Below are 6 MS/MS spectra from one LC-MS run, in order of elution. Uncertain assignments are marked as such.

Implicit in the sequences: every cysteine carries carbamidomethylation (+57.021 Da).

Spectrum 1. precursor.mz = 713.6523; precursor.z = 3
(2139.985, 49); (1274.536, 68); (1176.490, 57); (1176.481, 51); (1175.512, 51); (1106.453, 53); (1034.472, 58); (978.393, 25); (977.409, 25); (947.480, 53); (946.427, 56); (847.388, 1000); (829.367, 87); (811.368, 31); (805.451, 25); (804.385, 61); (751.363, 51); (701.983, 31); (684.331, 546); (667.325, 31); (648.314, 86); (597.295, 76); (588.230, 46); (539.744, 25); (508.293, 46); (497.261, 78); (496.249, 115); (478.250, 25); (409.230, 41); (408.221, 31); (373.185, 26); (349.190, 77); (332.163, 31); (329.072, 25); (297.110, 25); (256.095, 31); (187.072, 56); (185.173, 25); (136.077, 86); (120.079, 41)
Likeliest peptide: VISHASSS[+79.9663]AGESVYSTFSSR, probability 0.35; or VISHASS[+79.9663]SAGESVYSTFSSR, probability 0.30; or VISHAS[+79.9663]SSAGESVYSTFSSR, probability 0.25
Marked peaks, taking the likeliest candidate: y3 at 349.19, y4 at 496.25, y5 at 597.30, y6 at 684.33, y7 at 847.39, b5 at 508.29, b10 at 977.41, b11 at 1106.45, y3-NH3 at 332.16, y4-H2O at 478.25, b8-H3PO4 at 751.36, b12-H2O++ at 588.23, b13-H2O at 1274.54, internal GE at 187.07, Imm-F at 120.08, Imm-Y at 136.08

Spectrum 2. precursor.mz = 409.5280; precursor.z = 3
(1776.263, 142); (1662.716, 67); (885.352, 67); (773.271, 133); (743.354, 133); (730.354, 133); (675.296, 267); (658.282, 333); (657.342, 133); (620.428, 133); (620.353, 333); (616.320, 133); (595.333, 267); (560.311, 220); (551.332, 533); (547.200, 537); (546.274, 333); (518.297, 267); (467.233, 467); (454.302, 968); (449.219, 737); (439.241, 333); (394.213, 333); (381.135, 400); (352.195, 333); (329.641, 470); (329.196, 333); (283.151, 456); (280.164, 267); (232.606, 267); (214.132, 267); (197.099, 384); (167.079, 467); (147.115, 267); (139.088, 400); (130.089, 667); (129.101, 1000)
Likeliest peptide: KGRS[+79.9663]PS[+79.9663]PPLK, probability 0.90
Modified residues: phosphorylation on S4 and phosphorylation on S6
Calculated mass: 1225.5621 Da
Marked peaks: y1 at 147.12, y4 at 454.30, y7 at 885.35, b6 at 773.27, y1-H2O at 129.10, b6-H3PO4 at 675.30

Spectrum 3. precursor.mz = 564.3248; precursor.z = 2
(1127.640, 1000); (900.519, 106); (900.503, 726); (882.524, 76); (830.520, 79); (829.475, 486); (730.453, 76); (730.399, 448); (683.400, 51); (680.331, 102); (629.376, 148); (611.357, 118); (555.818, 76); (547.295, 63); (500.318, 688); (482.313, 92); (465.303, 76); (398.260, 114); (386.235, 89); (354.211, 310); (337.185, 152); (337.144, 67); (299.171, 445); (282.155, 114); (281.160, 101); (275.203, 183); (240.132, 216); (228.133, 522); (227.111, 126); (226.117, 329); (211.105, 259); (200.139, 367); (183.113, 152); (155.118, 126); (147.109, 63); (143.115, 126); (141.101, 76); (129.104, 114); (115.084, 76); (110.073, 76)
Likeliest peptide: NLAVTEPQKK, probability 0.99
Modified residues: none
Calculated mass: 1126.6346 Da
Marked peaks: y2 at 275.20, y4 at 500.32, y6 at 730.40, y7 at 829.48, y8 at 900.52, b2 at 228.13, b3 at 299.17, y3-NH3 at 386.24, y5-H2O at 611.36, b2-NH3 at 211.11, b3-H2O at 281.16, a2 at 200.14, parent-NH3++ at 555.82, parent at 1127.64, internal PQ at 226.12, internal PQK at 354.21

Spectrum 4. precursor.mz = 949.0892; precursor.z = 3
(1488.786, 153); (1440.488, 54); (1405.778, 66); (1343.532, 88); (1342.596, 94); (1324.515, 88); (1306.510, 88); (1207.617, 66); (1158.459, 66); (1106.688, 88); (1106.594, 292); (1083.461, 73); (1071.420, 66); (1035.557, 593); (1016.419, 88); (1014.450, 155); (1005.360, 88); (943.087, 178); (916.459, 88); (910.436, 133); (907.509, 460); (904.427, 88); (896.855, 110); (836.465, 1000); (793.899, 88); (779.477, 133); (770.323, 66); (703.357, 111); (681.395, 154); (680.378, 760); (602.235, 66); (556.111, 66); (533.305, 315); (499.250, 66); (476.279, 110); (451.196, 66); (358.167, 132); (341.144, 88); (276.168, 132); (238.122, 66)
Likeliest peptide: DPQQDETAEGSTT[+79.9663]PTTAQAGVFGSLTR, probability 0.70; or DPQQDETAEGSTTPT[+79.9663]TAQAGVFGSLTR, probability 0.10; or DPQQDETAEGSTTPTT[+79.9663]AQAGVFGSLTR, probability 0.05; or DPQQDETAEGST[+79.9663]TPTTAQAGVFGSLTR, probability 0.05
Marked peaks, taking the likeliest candidate: y2 at 276.17, y4 at 476.28, y5 at 533.31, y6 at 680.38, y8 at 836.47, y9 at 907.51, y10 at 1035.56, y11 at 1106.59, b3 at 341.14, b10 at 1071.42, b11 at 1158.46, b13 at 1440.49, y15-H3PO4 at 1488.79, b4-H2O at 451.20, parent-H2O+++ at 943.09, internal PTTAQ at 499.25

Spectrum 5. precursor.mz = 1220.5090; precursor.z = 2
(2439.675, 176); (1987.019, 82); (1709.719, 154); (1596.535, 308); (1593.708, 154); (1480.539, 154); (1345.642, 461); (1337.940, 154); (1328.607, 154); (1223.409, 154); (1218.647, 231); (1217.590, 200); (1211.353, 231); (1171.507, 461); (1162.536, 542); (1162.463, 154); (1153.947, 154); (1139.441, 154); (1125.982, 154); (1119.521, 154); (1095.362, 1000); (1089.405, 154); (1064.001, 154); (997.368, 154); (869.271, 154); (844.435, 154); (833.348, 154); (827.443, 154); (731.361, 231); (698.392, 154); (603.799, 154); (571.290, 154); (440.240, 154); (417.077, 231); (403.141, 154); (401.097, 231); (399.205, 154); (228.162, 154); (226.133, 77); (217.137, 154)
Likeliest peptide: NLEGAFVLNQMQPEHDESS[+79.9663]SQ, probability 0.35; or NLEGAFVLNQMQPEHDES[+79.9663]SSQ, probability 0.30; or NLEGAFVLNQMQPEHDESSS[+79.9663]Q, probability 0.30
Marked peaks, taking the likeliest candidate: y3 at 401.10, y7 at 869.27, y9 at 1095.36, y10 at 1223.41, y13 at 1596.54, b7 at 731.36, b8 at 844.44, b11 at 1217.59, b12 at 1345.64, y9-H3PO4 at 997.37, b8-NH3 at 827.44, b12-NH3 at 1328.61, parent-H3PO4++ at 1171.51

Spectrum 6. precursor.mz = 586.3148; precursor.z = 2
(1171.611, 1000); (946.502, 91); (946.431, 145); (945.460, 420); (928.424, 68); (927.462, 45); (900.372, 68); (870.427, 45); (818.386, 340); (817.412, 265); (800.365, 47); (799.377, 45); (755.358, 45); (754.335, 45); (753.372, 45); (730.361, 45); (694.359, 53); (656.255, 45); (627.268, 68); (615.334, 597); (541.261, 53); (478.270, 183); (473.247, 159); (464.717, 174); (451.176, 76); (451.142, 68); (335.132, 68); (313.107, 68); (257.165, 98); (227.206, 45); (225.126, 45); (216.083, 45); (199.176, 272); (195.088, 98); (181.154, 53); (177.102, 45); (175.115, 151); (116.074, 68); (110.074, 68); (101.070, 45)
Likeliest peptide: IIQSDHGFVR, probability 0.90
Modified residues: none
Calculated mass: 1170.6146 Da
Marked peaks: y4 at 478.27, y5 at 615.33, y6 at 730.36, y8 at 945.46, b6 at 694.36, y2-NH3 at 257.17, y7-H2O at 799.38, y7-NH3 at 800.37, y8-NH3 at 928.42, y8-NH3++ at 464.72, parent at 1171.61, Imm-Q at 101.07

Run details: The study asks how abscisic acid signalling through protein phosphorylation changes during after-ripening, when barley seed dormancy is lost. Phosphoproteomes of embryos from barley grains were compared. Embryos isolated from barley seeds; protein extraction, trypsin digestion, phosphopeptide enrichment by HAMMOC (hydroxy acid-modified metal oxide chromatography); LC-MS/MS on a TripleTOF 5600. Sample conditions: organism: Hordeum vulgare; material: seed embryo; extract: phosphopeptide enrichment (HAMMOC). Digestion: trypsin. The instrument in this experiment was TripleTOF 5600.